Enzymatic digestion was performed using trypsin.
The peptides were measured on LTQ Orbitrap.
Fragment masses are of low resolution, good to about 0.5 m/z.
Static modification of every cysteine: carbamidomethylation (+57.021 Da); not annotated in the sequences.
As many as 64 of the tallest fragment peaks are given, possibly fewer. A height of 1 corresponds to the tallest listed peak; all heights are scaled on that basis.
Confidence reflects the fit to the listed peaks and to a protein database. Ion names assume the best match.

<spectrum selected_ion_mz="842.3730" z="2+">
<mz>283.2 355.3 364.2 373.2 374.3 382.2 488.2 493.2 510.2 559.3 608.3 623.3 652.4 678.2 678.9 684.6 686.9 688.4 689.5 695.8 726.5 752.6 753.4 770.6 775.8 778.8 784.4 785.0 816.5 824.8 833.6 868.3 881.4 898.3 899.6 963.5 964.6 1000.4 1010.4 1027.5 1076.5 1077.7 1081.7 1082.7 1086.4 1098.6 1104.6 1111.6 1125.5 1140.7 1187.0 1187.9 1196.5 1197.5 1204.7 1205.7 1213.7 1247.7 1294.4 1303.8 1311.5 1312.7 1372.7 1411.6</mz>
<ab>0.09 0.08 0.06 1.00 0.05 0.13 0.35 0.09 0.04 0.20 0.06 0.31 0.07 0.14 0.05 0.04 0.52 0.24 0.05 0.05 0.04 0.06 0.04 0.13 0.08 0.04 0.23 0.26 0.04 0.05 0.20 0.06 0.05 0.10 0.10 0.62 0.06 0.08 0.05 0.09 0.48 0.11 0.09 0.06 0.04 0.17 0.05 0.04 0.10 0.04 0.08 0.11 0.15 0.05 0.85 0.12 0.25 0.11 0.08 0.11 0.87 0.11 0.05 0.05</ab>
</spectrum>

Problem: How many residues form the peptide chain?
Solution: The peptide has 14 residues.

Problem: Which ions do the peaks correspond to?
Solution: 283.2 [b3-H3PO4], 355.3 [y3-H2O], 364.2 [b3-NH3], 373.2 [y3], 374.3 [y3+i], 382.2 [b4-H3PO4], 488.2 [y4], 510.2 [b5-H3PO4], 559.3 [y5], 608.3 [b5], 623.3 [b6-H3PO4], 652.4 [y11^2], 686.9 [y12-H3PO4^2], 688.4 [y6], 689.5 [y6+i], 770.6 [b7-H3PO4], 816.5 [y7], 833.6 [precursor-H2O^2], 868.3 [b7], 898.3 [b8-H3PO4], 963.5 [y8], 964.6 [y8+i], 1027.5 [b9-H3PO4], 1076.5 [y9], 1077.7 [y9+i], 1098.6 [b10-H3PO4], 1125.5 [b9], 1196.5 [b10], 1197.5 [b10+i], 1204.7 [y10], 1205.7 [y10+i], 1213.7 [b11-H3PO4], 1294.4 [b11-NH3], 1303.8 [y11], 1311.5 [b11], 1312.7 [b11+i], 1372.7 [y12-H3PO4], 1411.6 [b13-H3PO4]

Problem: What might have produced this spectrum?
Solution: VNS[+79.9663]VQLM[+15.9949]QEADPTR
Confidence in the match: secure

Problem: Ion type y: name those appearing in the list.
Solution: y3, y4, y5, y6, y7, y8, y9, y10 and y11.